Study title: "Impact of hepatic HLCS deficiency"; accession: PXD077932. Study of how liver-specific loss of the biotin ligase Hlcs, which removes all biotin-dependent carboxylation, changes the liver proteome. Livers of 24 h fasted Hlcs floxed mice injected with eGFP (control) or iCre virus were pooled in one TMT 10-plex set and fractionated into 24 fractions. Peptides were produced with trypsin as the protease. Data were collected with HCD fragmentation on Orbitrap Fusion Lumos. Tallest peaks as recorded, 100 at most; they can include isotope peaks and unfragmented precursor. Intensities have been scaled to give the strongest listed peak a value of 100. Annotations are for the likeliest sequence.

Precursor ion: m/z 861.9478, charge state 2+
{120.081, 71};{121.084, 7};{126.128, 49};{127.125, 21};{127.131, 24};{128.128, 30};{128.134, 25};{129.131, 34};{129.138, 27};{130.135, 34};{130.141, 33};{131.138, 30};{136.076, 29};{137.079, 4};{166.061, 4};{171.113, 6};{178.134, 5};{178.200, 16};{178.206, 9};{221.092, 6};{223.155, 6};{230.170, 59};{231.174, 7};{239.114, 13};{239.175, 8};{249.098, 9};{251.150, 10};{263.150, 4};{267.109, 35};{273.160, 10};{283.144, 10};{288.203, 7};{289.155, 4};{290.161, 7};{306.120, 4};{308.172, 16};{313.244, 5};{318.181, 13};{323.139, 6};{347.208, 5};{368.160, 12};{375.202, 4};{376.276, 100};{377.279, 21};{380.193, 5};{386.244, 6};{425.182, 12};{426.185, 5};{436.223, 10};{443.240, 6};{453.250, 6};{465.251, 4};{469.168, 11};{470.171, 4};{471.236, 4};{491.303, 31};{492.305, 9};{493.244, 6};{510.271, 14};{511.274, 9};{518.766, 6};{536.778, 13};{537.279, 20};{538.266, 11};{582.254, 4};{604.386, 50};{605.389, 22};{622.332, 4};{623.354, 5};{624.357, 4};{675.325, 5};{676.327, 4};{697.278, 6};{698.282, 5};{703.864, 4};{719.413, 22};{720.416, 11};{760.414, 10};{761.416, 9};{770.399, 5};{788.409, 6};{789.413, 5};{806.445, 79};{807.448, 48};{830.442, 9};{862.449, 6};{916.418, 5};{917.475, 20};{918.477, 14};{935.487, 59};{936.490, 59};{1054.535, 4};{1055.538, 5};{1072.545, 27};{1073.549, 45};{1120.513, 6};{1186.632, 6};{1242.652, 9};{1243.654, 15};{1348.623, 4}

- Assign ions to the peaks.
  376.276 [y1], 491.303 [y2], 604.386 [y3], 719.413 [y4], 806.445 [y5], 935.487 [y6], 1072.545 [y7], 536.778 [y7^2], 1242.652 [y9], 171.113 [b2], 318.181 [b3], 538.266 [b5], 788.409 [b7], 917.475 [y6-H2O], 1054.535 [y7-H2O], 770.399 [b7-H2O], 510.271 [a5], 760.414 [a7], 221.092 [YG internal], 223.155 [LH-CO internal], 239.114 [HE-CO internal], 249.098 [HE-H2O internal], 251.150 [LH internal], 267.109 [HE internal], 308.172 [GLH internal], 368.160 [GFY internal], 380.193 [LHE internal], 425.182 [GFYG internal], 469.168 [HESD internal], 471.236 [YGLH internal], 120.081 [imm F], 136.076 [imm Y], 230.170 [whole tag], 126.128 [tag reporter], 127.125 [tag reporter], 127.131 [tag reporter], 128.128 [tag reporter], 128.134 [tag reporter], 129.131 [tag reporter], 129.138 [tag reporter], 130.135 [tag reporter], 130.141 [tag reporter], 131.138 [tag reporter], 121.084 [imm F M+1], 137.079 [imm Y M+1], 231.174 [whole tag M+1], 377.279 [y1 M+1], 426.185 [GFYG internal M+1], 470.171 [HESD internal M+1], 492.305 [y2 M+1], 511.274 [a5 M+1], 605.389 [y3 M+1], 720.416 [y4 M+1], 761.416 [a7 M+1], 789.413 [b7 M+1], 807.448 [y5 M+1], 918.477 [y6-H2O M+1], 936.490 [y6 M+1], 1055.538 [y7-H2O M+1]

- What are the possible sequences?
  {"LGFYGLHESDLDK[TMT6plex]": "99%"}